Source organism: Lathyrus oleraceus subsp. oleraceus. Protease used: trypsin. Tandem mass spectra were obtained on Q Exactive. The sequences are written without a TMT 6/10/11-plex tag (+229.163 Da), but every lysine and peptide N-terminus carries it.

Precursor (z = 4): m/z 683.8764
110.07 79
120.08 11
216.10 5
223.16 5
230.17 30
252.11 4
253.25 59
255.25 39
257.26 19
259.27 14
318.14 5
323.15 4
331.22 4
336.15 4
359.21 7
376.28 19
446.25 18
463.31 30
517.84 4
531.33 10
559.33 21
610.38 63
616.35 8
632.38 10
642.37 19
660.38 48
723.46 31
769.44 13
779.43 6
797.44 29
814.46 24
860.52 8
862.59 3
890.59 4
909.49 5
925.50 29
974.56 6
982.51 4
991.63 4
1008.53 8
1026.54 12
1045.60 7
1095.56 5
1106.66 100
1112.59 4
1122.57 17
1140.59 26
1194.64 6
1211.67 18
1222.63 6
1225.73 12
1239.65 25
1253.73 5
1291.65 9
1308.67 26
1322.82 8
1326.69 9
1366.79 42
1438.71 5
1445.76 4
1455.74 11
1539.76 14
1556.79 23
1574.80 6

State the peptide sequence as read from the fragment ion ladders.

A neutral mass of 2731.476 Da follows from the precursor at m/z 683.8764 with charge 4+.

y-ion ladder, read starting at the C-terminus, from H2O plus a proton (19.018):
y1 376.28: +357.26 = K(+229.16)
y2 463.31: +87.03 = S
y3 610.38: +147.07 = F
y4 723.46: +113.08 = L/I
y5 860.52: +137.06 = H
y6 974.56: +114.04 = N
y7 1045.60: +71.04 = A
Last y -> MH+ (whole peptide): 1686.88 = an open gap

b series, read from the N-terminus, starting from a proton (1.007):
b1 359.21: +358.20 = E with the terminal +229.16
b2 446.25: +87.04 = S
b3 559.33: +113.08 = L/I
b4 660.38: +101.05 = T
b5 797.44: +137.06 = H
b6 925.50: +128.06 = Q
b7 1026.54: +101.04 = T
b8 1140.59: +114.05 = N
b9 1239.65: +99.06 = V
b10 1326.69: +87.04 = S
b12 1574.80: +248.11 = a gap that could be F + T

From b 1574.80, y 1045.60 and the neutral mass: 113.09 = L/I

Together the steps give ESLTHQTNVS<gap 248.11>LANHLFSK, with each open stretch written as its mass. Each L may be isoleucine.

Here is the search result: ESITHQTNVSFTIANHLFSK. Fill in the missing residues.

FT accounts for the 248.11 gap (calc. 248.116).
Calculated mass 2731.470 Da; observed 2731.476 Da.

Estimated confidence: near certain
Fragment assignments: H immonium (110.07), y3+ (610.38), b4+ (660.38), y4+ (723.46), whole tag (230.17), y2+ (463.31), b6+ (925.50), b5+ (797.44), b8+ (1140.59), b10-H2O+ (1308.67), b9+ (1239.65), b12-H2O+ (1556.79), b3+ (559.33), b4-H2O+ (642.37), y1+ (376.28), b2+ (446.25), b8-H2O+ (1122.57), a5+ (769.44), b7+ (1026.54), F immonium (120.08), b11-H2O+ (1455.74), a4+ (632.38), a3+ (531.33), b10+ (1326.69), y5+ (860.52), b7-H2O+ (1008.53), b1+ (359.21), y7+ (1045.60), b9-NH3+ (1222.63), b5-H2O+ (779.43), b12+ (1574.80), y6+ (974.56), int. SFT-H2O (318.14), int. TN (216.10), y2-H2O++ (223.16), a8+ (1112.59), a1+ (331.22), int. SFT (336.15), int. ANH (323.15), int. NH (252.11)